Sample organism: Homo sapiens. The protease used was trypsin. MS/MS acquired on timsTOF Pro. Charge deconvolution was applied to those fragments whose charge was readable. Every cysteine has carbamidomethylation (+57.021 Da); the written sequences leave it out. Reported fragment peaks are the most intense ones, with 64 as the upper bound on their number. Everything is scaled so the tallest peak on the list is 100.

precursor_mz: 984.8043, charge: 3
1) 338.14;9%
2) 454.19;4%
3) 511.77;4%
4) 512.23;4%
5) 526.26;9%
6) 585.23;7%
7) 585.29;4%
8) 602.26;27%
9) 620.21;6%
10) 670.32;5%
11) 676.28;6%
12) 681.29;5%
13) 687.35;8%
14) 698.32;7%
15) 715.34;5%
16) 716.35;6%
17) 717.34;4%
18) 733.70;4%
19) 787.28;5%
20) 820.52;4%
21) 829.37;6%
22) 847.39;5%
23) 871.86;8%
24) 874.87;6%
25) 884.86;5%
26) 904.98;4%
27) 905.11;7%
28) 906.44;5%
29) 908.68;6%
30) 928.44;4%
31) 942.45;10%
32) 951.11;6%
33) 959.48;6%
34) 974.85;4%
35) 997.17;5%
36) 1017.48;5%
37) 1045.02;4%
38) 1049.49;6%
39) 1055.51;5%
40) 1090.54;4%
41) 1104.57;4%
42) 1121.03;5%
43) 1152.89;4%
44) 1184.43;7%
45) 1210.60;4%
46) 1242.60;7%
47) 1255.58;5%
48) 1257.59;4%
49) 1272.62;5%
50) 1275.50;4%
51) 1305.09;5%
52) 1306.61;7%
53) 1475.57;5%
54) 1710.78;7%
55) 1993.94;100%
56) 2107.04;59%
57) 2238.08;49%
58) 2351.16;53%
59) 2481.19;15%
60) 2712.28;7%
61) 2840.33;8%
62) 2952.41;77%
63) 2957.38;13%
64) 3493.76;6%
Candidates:
* LENNMLMLPSVRPQDAGTYVCTATNR[Deamidated], 0.50
* LENNMLMLPSVRPQDAGTYVCTATN[Deamidated]R, 0.05
* other, 0.45
Precursor neutral mass: 2951.391 Da
Peak labels under the best match: 1993.94 = y18; 2952.41 = parent; 2107.04 = y19; 2351.16 = y21; 2238.08 = y20; 602.26 = b5; 942.45 = b8-NH3; 687.35 = a6; 1710.78 = y15; 1242.60 = b11; 585.23 = b5-NH3; 698.32 = b6-NH3; 829.37 = b7-NH3; 959.48 = b8; 847.39 = y15-NH3^2; 715.34 = b6; 1272.62 = b23-H2O^2; 1045.02 = y19-H2O^2; 454.19 = b4-NH3